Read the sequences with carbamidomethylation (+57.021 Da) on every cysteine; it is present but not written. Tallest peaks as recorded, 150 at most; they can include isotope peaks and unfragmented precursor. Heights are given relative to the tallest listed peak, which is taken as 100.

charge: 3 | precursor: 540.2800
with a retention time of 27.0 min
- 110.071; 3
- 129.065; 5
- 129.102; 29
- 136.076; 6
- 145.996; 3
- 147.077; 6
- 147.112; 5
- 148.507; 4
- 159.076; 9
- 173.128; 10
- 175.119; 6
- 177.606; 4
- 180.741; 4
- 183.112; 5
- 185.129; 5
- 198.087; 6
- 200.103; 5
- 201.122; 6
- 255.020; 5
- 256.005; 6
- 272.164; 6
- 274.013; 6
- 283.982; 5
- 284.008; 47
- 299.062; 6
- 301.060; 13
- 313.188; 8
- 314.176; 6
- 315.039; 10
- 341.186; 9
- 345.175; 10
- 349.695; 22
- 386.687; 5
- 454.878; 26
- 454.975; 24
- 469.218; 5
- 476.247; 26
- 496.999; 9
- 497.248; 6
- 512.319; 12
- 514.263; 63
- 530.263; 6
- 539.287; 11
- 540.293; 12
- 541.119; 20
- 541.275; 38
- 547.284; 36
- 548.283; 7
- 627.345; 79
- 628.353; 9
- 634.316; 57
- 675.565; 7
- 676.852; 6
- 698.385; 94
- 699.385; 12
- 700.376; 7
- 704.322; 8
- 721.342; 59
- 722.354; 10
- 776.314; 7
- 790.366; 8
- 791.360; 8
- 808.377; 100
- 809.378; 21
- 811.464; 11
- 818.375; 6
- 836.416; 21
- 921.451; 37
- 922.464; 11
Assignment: DAKAQLALSSSANQSK, probability 90%
Monoisotopic mass: 1617.8322 Da; Share of listed intensity explained: 65%; Protein match: WD repeat-containing protein 5B (WDR5B, Q86VZ2); Stretches of unproven order: D1-Q5, N13-S15
Labelled peaks: y1-H2O 129.102 | y1 147.112 | a2 159.076 | internal-LS-CO 173.128 | internal-LS-H2O 183.112 | internal-LA 185.129 | internal-AQ 200.103 | internal-LS 201.122 | internal-AQL 313.188 | b6++ 314.176 | b7-NH3++ 341.186 | y3-NH3 345.175 | b7++ 349.695 | y4 476.247 | b5 514.263 | y5-NH3 530.263 | y5 547.284 | y5 isotope 548.283 | b6 627.345 | b6 isotope 628.353 | y6 634.316 | b7 698.385 | b7 isotope 699.385 | y7-NH3 704.322 | y7 721.342 | y8-H2O 790.366 | y8 808.377 | y8 isotope 809.378 | b8 811.464 | y9 921.451

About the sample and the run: The sample was obtained from Homo sapiens. Proteins were digested with trypsin. Fragment ions were generated by HCD.